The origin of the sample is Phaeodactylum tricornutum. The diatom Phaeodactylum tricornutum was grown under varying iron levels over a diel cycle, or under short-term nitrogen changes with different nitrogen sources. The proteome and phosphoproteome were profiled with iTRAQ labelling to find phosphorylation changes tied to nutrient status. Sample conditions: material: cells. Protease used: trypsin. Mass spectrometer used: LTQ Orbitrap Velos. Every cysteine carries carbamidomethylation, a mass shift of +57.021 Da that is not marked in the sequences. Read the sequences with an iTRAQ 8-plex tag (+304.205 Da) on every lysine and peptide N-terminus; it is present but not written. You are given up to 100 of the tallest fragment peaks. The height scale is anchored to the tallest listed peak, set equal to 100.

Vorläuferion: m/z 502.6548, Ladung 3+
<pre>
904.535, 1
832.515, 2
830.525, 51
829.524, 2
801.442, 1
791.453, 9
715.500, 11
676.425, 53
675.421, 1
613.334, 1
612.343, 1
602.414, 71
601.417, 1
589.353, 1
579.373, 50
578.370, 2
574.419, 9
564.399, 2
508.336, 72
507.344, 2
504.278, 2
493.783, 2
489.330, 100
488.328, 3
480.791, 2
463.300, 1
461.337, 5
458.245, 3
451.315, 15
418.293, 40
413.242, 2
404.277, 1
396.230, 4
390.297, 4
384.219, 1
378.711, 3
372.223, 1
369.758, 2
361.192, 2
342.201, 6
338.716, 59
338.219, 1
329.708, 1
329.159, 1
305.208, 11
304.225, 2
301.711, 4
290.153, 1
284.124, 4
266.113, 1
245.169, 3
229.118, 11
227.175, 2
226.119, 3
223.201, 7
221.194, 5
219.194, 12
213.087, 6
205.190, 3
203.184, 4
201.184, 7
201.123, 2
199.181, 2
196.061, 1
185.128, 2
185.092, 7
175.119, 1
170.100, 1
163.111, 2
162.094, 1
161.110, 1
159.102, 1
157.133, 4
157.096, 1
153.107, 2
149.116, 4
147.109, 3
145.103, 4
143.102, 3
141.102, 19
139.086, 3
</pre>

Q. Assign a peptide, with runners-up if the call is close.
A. LAILDPAGK
Probability correct: 0.99

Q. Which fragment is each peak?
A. internal-AI-CO (157.133), internal-DP-CO (185.092), internal-AI (185.128), internal-IL-CO (199.181), internal-LD-CO (201.123), internal-DP (213.087), internal-PAG (226.119), internal-IL (227.175), internal-LD (229.118), internal-DPA (284.124), intact tag (305.208), y4++ (338.716), internal-ILD (342.201), a1+ (390.297), y5++ (396.230), b1+ (418.293), y1+ (451.315), a2+ (461.337), b2+ (489.330), y2+ (508.336), a3+ (574.419), y3+ (579.373), b3+ (602.414), y4+ (676.425), b4+ (715.500), y5+ (791.453), b5+ (830.525), y6+ (904.535)

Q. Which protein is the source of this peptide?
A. Uncharacterized protein (PTTT1_LOCUS55555, A0A8J9X804), residues 360 to 368.

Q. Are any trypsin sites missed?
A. There are none.